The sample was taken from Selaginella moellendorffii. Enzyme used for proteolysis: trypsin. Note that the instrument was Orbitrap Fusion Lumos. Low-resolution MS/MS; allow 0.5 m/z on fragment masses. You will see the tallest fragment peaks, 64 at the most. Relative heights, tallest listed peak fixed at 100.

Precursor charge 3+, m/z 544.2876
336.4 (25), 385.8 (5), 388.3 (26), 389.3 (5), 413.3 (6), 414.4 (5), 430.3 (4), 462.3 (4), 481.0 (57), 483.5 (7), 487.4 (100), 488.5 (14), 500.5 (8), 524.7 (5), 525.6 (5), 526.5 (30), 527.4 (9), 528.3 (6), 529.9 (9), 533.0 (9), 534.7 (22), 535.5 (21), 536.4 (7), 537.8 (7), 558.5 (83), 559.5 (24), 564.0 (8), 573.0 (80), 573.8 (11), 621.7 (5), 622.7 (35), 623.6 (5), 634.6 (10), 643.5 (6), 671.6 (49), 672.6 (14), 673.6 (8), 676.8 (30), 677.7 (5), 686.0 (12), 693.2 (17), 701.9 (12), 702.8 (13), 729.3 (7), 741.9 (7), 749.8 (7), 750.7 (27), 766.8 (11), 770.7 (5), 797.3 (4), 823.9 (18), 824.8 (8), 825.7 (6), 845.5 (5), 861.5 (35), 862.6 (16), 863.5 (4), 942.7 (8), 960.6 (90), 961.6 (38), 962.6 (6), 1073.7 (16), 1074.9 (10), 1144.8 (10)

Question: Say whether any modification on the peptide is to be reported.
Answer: The answer is no.

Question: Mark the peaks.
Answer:
m/z 388.3: y3+ +NVR
m/z 487.4: y4+ +V
m/z 558.5: y5+ +A
m/z 671.6: y6+ +L
m/z 336.4: y6++
m/z 770.7: y7+ +V
m/z 385.8: y7++
m/z 701.9: y13++
m/z 861.5: b8+
m/z 960.6: b9+ +V
m/z 481.0: b9++
m/z 1073.7: b10+ +L
m/z 1144.8: b11+ +A
m/z 573.0: b11++
m/z 622.7: b12++ +V
m/z 526.5: y10-H2O++
m/z 693.2: y13-H2O++
m/z 750.7: y14-H2O++
m/z 564.0: b11-H2O++
m/z 389.3: y3+ iso1
m/z 488.5: y4+ iso1
m/z 559.5: y5+ iso1
m/z 672.6: y6+ iso1
m/z 862.6: b8+ iso1
m/z 961.6: b9+ iso1
m/z 1074.9: b10+ iso1

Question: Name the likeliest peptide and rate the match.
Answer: LDMSDLDAVLAVNVR 99%

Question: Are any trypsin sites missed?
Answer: Missed sites: 0.